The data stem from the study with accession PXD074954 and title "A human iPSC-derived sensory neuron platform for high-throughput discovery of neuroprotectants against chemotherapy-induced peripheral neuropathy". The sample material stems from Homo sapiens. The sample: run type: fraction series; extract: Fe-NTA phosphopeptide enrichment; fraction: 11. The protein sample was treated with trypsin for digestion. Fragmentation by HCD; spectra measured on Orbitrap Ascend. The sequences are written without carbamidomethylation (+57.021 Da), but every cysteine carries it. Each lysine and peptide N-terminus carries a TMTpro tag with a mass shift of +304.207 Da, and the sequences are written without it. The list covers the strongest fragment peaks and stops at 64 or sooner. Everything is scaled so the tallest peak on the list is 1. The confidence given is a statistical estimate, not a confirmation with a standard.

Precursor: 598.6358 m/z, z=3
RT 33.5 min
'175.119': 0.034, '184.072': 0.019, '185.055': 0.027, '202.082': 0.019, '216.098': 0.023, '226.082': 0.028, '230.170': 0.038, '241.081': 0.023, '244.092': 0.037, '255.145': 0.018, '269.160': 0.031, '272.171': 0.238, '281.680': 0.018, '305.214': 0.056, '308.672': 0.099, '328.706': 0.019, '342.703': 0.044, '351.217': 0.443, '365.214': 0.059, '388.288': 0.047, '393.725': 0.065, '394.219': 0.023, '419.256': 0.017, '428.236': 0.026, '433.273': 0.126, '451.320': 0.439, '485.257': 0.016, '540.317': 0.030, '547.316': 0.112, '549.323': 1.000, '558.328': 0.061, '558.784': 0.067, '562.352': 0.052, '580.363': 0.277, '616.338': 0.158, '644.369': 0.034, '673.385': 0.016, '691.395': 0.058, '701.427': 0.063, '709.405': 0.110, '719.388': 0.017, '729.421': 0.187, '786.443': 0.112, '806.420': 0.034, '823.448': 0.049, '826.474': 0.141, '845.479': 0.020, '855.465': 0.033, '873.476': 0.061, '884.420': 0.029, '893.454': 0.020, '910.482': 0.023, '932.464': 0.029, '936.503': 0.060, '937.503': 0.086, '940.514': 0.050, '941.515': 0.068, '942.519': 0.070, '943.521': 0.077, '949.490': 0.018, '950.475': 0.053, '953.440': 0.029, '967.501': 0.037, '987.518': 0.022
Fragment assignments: 451.32 y1; 580.36 y2; 709.41 y3; 823.45 y4; 910.48 y5; 967.50 y6; 433.27 b1; 547.32 b2; 884.42 b5; 562.35 y2-H2O; 281.68 y2-H2O++; 691.40 y3-H2O; 806.42 y4-NH3; 893.45 y5-NH3; 949.49 y6-H2O; 950.48 y6-NH3; 616.34 b3-H3PO4; 729.42 b4-H3PO4; 786.44 b5-H3PO4; 873.48 b6-H3PO4; 953.44 b6-H2O; 987.52 b7-H3PO4; 305.21 whole tag
Shortlist:
#1 QNS[+79.9663]LGSNEEK (99%)
Modified residues: phosphorylation on S3 | Chemical formula: C59[13C]14H123N16[15N]4O29P | Mass error: +0.1 ppm | Share of listed intensity explained: 39% | Backbone bonds with an ion: 8 of 9 | Source protein: WW domain-binding protein 4 (WBP4, O75554) | Residues: 275-284 | Protein's organism: Homo sapiens